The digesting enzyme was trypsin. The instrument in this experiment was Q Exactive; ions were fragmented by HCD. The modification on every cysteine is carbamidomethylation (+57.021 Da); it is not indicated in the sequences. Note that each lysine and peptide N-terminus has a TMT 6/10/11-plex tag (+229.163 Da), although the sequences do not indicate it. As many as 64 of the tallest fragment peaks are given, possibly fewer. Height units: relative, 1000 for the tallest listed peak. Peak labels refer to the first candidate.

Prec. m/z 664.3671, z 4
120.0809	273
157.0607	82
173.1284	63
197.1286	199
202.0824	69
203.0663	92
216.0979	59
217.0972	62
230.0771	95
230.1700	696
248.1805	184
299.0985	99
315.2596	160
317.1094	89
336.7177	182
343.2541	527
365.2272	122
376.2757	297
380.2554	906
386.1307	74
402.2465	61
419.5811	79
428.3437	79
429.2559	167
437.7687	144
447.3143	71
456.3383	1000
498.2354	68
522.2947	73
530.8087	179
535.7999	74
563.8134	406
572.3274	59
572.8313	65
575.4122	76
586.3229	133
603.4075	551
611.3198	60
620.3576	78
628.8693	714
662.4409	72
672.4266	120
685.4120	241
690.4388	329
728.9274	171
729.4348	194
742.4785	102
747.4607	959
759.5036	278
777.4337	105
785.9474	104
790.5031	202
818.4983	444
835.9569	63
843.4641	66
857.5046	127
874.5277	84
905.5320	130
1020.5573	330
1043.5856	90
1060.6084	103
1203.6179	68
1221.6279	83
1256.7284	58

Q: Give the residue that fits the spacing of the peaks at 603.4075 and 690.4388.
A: The step is 87.0313; serine (S) has residue mass 87.0320 and matches it.

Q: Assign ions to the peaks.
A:
ion	m/z
y1	376.2757
y5	759.5036
y5^2	380.2554
y6	874.5277
y6^2	437.7687
y7	1060.6084
y7^2	530.8087
b1	343.2541
b2	456.3383
b3	603.4075
b4	690.4388
b5	747.4607
b6	818.4983
b7	905.5320
b8	1020.5573
b10	1221.6279
y5-17	742.4785
y6-17	857.5046
y6-17^2	429.2559
y7-17	1043.5856
y7-17^2	522.2947
y9-64	1256.7284
b4-18	672.4266
b10-18	1203.6179
a1	315.2596
a2	428.3437
a3	575.4122
a4	662.4409
a6	790.5031
NS internal	202.0824
SD internal	203.0663
SGA internal	216.0979
DN internal	230.0771
SDN-18 internal	299.0985
SDN internal	317.1094
immonium F	120.0809
intact tag	230.1700

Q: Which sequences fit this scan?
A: LLFSGASDNSIIM[+15.9949]WDIGGRK - 99%

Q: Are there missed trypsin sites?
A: 1, namely after R19.

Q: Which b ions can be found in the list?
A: b1, b2, b3, b4, b5, b6, b7, b8 and b10.

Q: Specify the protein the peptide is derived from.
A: WD repeat and FYVE domain-containing protein 1 (WDFY1, Q8IWB7), residues 213 to 232.

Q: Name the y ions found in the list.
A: y1, y5, y6 and y7.